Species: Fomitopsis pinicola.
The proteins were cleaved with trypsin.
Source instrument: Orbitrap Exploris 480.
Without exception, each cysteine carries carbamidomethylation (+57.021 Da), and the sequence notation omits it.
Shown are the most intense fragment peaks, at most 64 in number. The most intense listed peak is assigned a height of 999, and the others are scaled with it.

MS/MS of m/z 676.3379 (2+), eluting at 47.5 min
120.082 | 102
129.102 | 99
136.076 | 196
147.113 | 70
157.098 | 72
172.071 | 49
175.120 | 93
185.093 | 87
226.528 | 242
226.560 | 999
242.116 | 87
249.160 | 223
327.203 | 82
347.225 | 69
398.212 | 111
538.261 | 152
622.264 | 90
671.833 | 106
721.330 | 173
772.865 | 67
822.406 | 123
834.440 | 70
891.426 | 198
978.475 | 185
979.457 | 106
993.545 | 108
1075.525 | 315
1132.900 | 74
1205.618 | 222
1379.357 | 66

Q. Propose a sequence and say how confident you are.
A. YLPSGIVECTGR [very strong]

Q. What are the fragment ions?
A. 1075.525 is y10 | 249.160 is a2 | 891.426 is y8 | 136.076 is imm Y | 978.475 is y9 | 721.330 is y6 | 538.261 is y10++ | 175.120 is y1 | 622.264 is y5 | 242.116 is int(PSG)

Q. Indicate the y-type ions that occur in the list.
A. y1, y5, y6, y8, y9 and y10.

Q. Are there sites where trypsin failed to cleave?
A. None were missed.

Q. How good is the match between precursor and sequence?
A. Calculation gives m/z 676.3374, hence an error of +0.8 ppm.